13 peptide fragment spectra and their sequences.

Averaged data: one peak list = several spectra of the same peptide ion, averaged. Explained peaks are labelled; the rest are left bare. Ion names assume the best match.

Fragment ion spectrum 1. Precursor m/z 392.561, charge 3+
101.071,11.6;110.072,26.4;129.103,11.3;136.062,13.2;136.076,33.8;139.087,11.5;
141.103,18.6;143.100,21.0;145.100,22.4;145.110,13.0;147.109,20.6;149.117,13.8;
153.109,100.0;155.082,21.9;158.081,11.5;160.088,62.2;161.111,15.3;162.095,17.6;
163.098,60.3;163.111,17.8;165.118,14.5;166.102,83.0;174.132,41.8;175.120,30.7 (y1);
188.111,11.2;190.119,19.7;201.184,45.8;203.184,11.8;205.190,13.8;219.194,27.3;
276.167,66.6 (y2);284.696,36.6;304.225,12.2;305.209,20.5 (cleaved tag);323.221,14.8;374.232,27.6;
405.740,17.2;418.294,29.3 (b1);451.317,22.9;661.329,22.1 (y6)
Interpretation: (+304.21)-LPGVNDTR (confidence 90%)
Explained intensity: 15%
Bond coverage: 4 of 7
Species: Escherichia coli

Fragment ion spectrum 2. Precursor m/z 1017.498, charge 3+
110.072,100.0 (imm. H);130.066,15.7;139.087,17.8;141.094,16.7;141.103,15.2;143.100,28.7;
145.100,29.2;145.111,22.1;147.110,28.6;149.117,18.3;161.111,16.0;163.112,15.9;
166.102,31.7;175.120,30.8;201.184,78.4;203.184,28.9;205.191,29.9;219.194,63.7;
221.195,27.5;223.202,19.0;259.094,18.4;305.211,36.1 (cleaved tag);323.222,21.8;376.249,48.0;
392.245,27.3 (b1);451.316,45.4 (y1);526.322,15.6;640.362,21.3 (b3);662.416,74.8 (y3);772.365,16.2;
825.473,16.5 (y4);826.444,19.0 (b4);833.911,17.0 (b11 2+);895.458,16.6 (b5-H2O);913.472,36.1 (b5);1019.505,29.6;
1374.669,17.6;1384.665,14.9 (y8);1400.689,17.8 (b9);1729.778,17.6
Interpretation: (+304.21)-SFTWSPYLNHEWDEEYPNK(+304.21) (confidence 99%)
Explained intensity: 38%
Bond coverage: 9 of 18
Species: Escherichia coli

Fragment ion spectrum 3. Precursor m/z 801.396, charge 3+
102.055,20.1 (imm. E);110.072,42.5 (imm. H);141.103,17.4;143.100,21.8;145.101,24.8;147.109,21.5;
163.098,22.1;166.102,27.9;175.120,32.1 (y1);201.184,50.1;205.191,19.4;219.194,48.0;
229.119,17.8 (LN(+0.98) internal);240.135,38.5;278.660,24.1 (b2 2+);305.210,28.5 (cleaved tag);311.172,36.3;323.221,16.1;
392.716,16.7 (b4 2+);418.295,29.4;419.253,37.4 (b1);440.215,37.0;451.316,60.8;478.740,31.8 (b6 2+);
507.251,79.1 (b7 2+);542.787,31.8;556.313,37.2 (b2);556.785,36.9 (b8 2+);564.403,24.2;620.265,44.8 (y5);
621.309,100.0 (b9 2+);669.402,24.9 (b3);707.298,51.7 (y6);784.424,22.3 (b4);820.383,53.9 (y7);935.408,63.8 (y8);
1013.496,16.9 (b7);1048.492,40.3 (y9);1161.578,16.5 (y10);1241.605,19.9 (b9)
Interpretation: (+304.21)-NHLN(+0.98)GN(+0.98)GVEIIDISPMGC(+57.02)R (confidence 99%)
Explained intensity: 62%
Bond coverage: 14 of 18
Species: Escherichia coli

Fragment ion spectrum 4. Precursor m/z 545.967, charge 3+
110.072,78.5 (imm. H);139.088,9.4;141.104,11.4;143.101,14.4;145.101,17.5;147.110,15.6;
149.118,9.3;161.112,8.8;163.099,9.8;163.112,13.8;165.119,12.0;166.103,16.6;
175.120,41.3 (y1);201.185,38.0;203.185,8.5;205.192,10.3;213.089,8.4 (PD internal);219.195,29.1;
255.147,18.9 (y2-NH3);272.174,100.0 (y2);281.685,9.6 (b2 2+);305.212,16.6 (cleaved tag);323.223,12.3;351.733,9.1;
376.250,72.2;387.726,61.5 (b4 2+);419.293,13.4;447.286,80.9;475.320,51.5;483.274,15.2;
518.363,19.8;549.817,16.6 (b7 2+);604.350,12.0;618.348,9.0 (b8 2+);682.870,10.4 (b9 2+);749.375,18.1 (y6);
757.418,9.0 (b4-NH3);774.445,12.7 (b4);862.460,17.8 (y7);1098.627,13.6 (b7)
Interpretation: (+304.21)-TRPDLPNHEPR (confidence 99%)
Explained intensity: 46%
Bond coverage: 7 of 10

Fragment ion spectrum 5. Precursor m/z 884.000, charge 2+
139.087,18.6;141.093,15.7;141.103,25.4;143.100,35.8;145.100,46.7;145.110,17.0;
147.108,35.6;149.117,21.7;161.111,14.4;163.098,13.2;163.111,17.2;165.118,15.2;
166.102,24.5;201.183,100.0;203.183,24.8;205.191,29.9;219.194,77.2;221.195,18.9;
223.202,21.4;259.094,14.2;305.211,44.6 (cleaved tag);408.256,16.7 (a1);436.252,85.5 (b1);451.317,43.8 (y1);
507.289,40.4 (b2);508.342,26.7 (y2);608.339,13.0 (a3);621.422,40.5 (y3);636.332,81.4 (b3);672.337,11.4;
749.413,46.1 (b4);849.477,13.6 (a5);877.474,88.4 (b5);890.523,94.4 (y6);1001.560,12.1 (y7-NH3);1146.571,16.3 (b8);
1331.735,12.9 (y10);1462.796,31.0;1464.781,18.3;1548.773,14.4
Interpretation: (+304.21)-MAELQPGDLGK(+304.21) (confidence 99%)
Explained intensity: 51%
Bond coverage: 8 of 10
Species: Escherichia coli

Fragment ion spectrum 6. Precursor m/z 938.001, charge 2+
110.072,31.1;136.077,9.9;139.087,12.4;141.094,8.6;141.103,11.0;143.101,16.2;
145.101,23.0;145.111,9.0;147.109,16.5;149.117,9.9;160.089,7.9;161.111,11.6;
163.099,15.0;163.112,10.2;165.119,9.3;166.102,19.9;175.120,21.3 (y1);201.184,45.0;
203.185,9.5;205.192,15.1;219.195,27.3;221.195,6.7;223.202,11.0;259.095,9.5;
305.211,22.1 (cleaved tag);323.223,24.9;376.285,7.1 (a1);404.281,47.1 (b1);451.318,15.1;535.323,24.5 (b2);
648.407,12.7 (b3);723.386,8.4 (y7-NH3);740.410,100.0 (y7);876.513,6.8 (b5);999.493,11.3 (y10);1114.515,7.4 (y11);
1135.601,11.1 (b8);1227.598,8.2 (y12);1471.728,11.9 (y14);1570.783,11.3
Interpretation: (+304.21)-VMILDSGDPNGPLSR (confidence 99%)
Explained intensity: 43%
Bond coverage: 7 of 14
Species: Escherichia coli

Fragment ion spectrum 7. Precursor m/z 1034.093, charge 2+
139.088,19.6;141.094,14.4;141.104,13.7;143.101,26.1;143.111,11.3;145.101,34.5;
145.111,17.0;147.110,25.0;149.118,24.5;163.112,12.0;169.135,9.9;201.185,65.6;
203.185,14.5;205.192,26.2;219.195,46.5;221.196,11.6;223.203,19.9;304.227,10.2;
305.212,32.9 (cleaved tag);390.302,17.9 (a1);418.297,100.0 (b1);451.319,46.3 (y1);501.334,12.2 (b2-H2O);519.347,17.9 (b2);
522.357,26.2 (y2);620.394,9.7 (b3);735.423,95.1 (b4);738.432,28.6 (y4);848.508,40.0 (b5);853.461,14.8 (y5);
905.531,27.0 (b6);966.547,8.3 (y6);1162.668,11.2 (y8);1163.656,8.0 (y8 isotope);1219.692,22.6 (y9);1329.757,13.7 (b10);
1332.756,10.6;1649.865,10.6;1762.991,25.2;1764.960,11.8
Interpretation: (+304.21)-LTTDIGPVIDSEAK(+304.21) (confidence 99%)
Explained intensity: 54%
Bond coverage: 11 of 13
Species: Escherichia coli

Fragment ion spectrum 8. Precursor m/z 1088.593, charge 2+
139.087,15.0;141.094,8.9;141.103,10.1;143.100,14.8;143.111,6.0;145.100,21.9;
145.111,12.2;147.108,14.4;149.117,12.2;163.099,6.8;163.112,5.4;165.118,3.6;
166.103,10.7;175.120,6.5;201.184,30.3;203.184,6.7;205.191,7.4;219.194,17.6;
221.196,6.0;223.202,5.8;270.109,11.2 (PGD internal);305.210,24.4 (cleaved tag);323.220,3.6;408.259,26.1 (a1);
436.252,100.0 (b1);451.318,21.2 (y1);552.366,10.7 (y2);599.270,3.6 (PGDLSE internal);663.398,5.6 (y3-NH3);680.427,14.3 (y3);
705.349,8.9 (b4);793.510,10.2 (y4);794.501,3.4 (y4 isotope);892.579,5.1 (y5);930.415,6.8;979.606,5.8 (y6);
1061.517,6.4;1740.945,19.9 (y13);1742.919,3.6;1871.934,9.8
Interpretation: (+304.21)-MPGDLSEYSVIQTK(+304.21) (confidence 99%)
Explained intensity: 52%
Bond coverage: 8 of 13
Species: Escherichia coli

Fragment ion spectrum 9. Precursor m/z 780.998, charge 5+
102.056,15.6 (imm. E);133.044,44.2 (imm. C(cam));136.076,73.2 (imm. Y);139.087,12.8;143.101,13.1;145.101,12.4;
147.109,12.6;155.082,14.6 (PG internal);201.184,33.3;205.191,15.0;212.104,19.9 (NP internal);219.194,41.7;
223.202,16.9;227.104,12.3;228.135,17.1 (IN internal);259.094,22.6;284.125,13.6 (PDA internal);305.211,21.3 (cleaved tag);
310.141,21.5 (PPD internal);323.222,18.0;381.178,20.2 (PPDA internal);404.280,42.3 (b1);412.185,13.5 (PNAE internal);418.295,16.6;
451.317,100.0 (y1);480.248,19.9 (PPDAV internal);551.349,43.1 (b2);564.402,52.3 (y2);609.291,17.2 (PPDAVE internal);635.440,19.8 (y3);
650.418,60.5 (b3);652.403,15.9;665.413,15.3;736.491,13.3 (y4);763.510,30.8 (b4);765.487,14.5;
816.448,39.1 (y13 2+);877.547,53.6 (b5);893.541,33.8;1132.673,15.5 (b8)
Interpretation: (+304.21)-VFVINPGTPNAEC(+57.02)GVSYC(+57.02)PPDAVEATDTALK(+304.21) (confidence 90%)
Explained intensity: 72%
Bond coverage: 11 of 30
Species: Escherichia coli

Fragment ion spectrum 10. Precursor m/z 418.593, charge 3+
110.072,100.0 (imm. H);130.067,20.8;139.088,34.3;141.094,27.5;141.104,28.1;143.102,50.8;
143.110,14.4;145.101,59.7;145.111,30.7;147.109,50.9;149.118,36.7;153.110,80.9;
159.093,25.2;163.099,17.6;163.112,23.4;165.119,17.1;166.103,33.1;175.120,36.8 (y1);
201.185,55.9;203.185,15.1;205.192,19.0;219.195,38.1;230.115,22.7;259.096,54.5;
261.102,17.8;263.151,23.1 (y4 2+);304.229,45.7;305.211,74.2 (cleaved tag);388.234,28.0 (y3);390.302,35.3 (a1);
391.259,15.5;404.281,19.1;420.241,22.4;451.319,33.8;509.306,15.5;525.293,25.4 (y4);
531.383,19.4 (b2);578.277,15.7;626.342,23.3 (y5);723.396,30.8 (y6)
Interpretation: (+304.21)-LLPTHVNR (confidence 99%)
Explained intensity: 30%
Bond coverage: 5 of 7
Species: Escherichia coli

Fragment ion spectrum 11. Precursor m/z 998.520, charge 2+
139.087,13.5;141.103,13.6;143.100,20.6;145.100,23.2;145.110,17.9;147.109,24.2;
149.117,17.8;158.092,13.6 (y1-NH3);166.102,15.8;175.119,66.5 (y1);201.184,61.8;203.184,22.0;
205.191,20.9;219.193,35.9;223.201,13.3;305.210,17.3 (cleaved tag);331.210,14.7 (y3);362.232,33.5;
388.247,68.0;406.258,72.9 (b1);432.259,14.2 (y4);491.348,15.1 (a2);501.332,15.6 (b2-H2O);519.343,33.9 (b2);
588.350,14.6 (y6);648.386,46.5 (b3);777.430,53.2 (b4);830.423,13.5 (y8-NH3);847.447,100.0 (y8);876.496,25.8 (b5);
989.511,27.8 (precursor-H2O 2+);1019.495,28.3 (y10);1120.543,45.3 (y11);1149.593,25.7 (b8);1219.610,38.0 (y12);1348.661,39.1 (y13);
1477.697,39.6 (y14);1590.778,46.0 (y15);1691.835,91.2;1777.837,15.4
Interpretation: (+304.21)-TLEEVTGDQMGVTGVR (confidence 99%)
Explained intensity: 61%
Bond coverage: 11 of 15
Species: Escherichia coli

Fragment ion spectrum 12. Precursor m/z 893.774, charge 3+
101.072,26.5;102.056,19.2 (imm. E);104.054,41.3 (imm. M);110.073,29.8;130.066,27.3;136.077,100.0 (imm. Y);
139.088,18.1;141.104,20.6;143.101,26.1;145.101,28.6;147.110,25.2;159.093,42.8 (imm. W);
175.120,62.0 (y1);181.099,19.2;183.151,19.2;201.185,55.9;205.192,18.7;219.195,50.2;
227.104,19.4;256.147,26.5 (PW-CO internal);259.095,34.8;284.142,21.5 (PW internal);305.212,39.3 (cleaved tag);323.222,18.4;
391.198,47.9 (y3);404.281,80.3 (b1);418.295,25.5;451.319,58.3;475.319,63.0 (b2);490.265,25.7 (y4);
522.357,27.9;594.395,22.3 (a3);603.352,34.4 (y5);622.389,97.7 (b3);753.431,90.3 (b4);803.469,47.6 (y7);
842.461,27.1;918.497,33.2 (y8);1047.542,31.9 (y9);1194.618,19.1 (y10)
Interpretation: (+304.21)-VAFMPWN(+0.98)GYNFEDSILVSER (confidence 85%); or (+304.21)-VAFMPWNGYN(+0.98)FEDSILVSER (confidence 10%)
Explained intensity: 62%
Bond coverage: 12 of 19
Species: Escherichia coli

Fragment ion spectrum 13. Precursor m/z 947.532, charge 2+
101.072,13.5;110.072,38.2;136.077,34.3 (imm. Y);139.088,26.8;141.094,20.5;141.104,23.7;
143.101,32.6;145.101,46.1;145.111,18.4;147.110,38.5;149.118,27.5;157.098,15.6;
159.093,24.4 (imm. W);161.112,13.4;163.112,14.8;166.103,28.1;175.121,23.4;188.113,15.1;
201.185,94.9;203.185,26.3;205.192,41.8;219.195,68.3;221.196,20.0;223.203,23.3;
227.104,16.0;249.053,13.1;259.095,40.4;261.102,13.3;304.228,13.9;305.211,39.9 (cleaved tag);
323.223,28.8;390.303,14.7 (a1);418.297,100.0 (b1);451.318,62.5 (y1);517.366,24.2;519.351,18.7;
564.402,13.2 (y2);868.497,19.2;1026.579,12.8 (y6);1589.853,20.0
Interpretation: (+304.21)-LTWYFGEELK(+304.21) (confidence 99%)
Explained intensity: 26%
Bond coverage: 4 of 9
Species: Escherichia coli

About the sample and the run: The sample was prepared from Escherichia coli. The peptide ions were fragmented by HCD.